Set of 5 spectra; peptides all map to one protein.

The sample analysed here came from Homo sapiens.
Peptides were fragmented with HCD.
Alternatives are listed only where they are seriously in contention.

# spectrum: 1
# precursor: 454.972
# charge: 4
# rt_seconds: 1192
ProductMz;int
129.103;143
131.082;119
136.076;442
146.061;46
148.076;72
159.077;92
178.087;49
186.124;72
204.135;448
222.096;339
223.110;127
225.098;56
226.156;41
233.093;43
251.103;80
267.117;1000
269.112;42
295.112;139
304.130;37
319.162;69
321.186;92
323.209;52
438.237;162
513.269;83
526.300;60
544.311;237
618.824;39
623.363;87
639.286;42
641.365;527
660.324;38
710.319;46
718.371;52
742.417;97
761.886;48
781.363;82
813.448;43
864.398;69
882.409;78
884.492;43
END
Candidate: MYSAQSHQAATPPKDGK - 0.99
Peak identities: a2 = 267.117 | y6 = 641.365 | y2 = 204.135 | imm Y = 136.076 | y5 = 544.311 | internal PPKD = 438.237 | y1-18 = 129.103 | b2 = 295.112 | internal YS-28 = 223.110 | internal SA-28 = 131.082 | y7 = 742.417 | internal SA = 159.077 | y6^2 = 321.186 | internal YS = 251.103 | y2-18 = 186.124 | y3 = 319.162 | y5-18 = 526.300 | internal SH = 225.098 | y14^2 = 718.371 | internal PPK = 323.209 | y15^2 = 761.886 | internal YS-18 = 233.093 | y8 = 813.448 | y9 = 884.492 | internal PK = 226.156 | y12^2 = 618.824

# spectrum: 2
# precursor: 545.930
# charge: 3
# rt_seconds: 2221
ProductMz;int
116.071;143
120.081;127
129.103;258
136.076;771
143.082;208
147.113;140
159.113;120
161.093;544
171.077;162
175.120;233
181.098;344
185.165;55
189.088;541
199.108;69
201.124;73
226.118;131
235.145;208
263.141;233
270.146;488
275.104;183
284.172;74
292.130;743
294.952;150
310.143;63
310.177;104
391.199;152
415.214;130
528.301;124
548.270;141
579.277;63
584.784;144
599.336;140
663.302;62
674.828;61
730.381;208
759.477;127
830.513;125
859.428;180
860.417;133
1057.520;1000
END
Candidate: TSVYQPTEMALMHK - 0.90
Peak identities: y9 = 1057.520 | imm Y = 136.076 | internal YQ = 292.130 | a2 = 161.093 | b2 = 189.088 | b3-18 = 270.146 | internal PT-18 = 181.098 | y1-18 = 129.103 | internal VY = 263.141 | internal VY-28 = 235.145 | y6 = 730.381 | y7 = 859.428 | b2-18 = 171.077 | internal VYQ = 391.199 | y10-17^2 = 584.784 | y1 = 147.113 | y5 = 599.336 | internal QP = 226.118 | y3 = 415.214 | y4 = 528.301 | y2 = 284.172 | internal PT = 199.108 | b5 = 579.277 | y11^2 = 674.828

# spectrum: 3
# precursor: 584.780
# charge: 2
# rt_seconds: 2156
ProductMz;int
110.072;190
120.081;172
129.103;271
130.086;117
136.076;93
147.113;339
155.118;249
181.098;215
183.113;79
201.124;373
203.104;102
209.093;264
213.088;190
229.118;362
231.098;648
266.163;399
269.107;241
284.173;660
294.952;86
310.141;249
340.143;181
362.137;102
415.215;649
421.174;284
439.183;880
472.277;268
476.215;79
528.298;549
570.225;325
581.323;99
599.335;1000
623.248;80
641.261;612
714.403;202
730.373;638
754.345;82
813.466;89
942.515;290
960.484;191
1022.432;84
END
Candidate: [-17.0265]-QPTEMALMHK - 0.99
Peak identities: y5 = 599.335 | b4 = 439.183 | y2 = 284.173 | y3 = 415.215 | internal TE = 231.098 | y6 = 730.373 | b6 = 641.261 | y4 = 528.298 | y2-18 = 266.163 | y1 = 147.113 | b5 = 570.225 | b4-18 = 421.174 | y1-18 = 129.103 | b2 = 209.093 | b3 = 310.141 | internal MH = 269.107 | a2 = 181.098 | imm H = 110.072 | internal TE-18 = 213.088 | y1-17 = 130.086 | internal TE-28 = 203.104 | internal TEM = 362.137 | b7 = 754.345 | b6-18 = 623.248

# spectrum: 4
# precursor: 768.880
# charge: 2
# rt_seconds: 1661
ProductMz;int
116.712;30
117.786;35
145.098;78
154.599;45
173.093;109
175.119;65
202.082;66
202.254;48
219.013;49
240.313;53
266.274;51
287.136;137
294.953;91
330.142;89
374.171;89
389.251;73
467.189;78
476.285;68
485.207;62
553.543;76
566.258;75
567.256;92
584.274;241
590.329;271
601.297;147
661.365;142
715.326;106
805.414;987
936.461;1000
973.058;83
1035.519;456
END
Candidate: TANSQVMGSANSTLR - 0.99
Peak identities: y9 = 936.461 | y8 = 805.414 | y10 = 1035.519 | y5 = 590.329 | b6-17 = 584.274 | b6 = 601.297 | y6 = 661.365 | b3 = 287.136 | b2 = 173.093 | b4 = 374.171 | internal NSQ = 330.142 | a2 = 145.098 | y3 = 389.251 | y4 = 476.285 | internal NS = 202.082 | y1 = 175.119 | b5-17 = 485.207

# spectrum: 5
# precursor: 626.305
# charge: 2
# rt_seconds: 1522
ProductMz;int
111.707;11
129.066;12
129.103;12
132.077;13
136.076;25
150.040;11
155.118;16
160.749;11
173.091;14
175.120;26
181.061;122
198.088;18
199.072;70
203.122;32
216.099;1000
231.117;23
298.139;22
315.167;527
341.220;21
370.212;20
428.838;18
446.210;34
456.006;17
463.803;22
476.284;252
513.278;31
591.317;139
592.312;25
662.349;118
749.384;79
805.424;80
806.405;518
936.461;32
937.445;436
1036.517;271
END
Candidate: SQVMGSAN[+0.9840]STLR - 0.99
Peak identities: b2 = 216.099 | b3 = 315.167 | y8 = 806.405 | y9 = 937.445 | y10 = 1036.517 | y4 = 476.284 | y5 = 591.317 | y6 = 662.349 | y7 = 749.384 | b2-17 = 199.072 | b4 = 446.210 | internal VM-28 = 203.122 | y1 = 175.120 | internal VM = 231.117 | b3-17 = 298.139 | b2-18 = 198.088

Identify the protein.
G-protein coupled receptor family C group 5 member C (GPRC5C, Q9NQ84).

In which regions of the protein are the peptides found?
TSVYQPTEMALMHK (367-380), QPTEMALMHK (371-380), TANSQVMGSANSTLR (395-409), SQVMGSANSTLR (398-409), MYSAQSHQAATPPKDGK (413-429).

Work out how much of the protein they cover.
46 out of 441 residues (10%).